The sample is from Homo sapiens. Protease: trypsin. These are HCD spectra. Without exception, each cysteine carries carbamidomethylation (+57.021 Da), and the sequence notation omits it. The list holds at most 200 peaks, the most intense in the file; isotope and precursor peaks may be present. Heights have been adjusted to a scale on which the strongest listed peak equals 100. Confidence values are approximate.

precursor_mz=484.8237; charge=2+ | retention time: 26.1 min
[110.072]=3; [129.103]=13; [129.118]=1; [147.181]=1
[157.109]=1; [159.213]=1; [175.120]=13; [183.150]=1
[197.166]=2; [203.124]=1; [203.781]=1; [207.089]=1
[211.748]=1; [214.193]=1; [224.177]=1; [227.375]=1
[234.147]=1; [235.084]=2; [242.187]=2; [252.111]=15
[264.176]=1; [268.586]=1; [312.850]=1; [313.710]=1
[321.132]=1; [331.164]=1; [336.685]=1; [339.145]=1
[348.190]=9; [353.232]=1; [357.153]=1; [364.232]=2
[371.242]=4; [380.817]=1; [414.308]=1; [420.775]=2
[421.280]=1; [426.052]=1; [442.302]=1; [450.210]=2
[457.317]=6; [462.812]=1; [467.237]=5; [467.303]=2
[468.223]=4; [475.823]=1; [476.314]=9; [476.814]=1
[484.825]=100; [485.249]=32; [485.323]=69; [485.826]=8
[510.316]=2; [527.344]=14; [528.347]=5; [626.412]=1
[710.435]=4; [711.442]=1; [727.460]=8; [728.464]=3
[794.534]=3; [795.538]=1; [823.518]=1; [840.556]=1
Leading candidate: KLTVPVRR
Match confidence: 98%
Modifications: none
Mass error: +3.9 ppm
Intensity explained: 69%
Species: Homo sapiens
Neutral mass: 967.633 Da
Residues the ladder does not order: P5-R7
Fragment assignments:
m/z 175.120: y1
m/z 527.344: y4
m/z 264.176: y4^2
m/z 626.412: y5
m/z 313.710: y5^2
m/z 727.460: y6
m/z 364.232: y6^2
m/z 840.556: y7
m/z 420.775: y7^2
m/z 242.187: b2
m/z 442.302: b4
m/z 794.534: b7
m/z 157.109: y1-H2O
m/z 510.316: y4-NH3
m/z 710.435: y6-NH3
m/z 823.518: y7-NH3
m/z 224.177: b2-H2O
m/z 214.193: a2
m/z 414.308: a4
m/z 475.823: precursor-H2O^2
m/z 476.314: precursor-NH3^2
m/z 484.825: precursor^2
m/z 353.232: int(PVR)
m/z 421.280: y7^2 isotope
m/z 476.814: precursor-NH3^2 isotope
m/z 485.323: precursor^2 isotope
m/z 485.826: precursor^2 2nd isotope
m/z 528.347: y4 isotope
m/z 711.442: y6-NH3 isotope
m/z 728.464: y6 isotope
m/z 795.538: b7 isotope